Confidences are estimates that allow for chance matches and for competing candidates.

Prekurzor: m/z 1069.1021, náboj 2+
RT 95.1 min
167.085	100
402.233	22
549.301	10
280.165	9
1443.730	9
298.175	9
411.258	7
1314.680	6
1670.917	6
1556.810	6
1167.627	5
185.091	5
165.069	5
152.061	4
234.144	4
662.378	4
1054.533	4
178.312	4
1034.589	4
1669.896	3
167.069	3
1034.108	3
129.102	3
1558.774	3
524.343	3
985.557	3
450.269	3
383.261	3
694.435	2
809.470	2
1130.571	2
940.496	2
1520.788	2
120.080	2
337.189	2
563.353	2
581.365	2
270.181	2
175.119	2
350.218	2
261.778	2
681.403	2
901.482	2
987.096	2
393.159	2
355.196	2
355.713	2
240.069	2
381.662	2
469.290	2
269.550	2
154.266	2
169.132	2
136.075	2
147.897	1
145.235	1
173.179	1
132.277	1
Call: VAPSILIEFINMFLFPASK
Certainty: fairly high
Runners-up: none found
PTMs: none; Matched intensity: 40%; Protein match: V-type proton ATPase 116 kDa subunit a 2 (ATP6V0A2, Q9Y487); Species: Homo sapiens; Precursor neutral mass: 2136.190 Da; Order not shown by the fragments: V1-S4, M12-F13, P16-A17, S18-K19
Fragment matches: immonium F at 120.080, y_1-H2O at 129.102, y_2 at 234.144, PSI-H2O internal at 280.165, PSI internal at 298.175, b_4-H2O at 337.189, b_4 at 355.196, NMF internal at 393.159, y_4 at 402.233, PSIL internal at 411.258, b_5-H2O at 450.269, PSILI internal at 524.343, y_5 at 549.301, b_6-H2O at 563.353, b_6 at 581.365, y_6 at 662.378, y_8 at 940.496, y_9 at 1054.533, y_10 at 1167.627, y_11 at 1314.680, y_12 at 1443.730, y_13 at 1556.810, y_14 at 1669.896

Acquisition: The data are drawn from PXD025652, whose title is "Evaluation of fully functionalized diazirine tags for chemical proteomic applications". Source species: Homo sapiens. Proteolysis was carried out with trypsin. Which instrument and fragmentation? Orbitrap Fusion Lumos and HCD.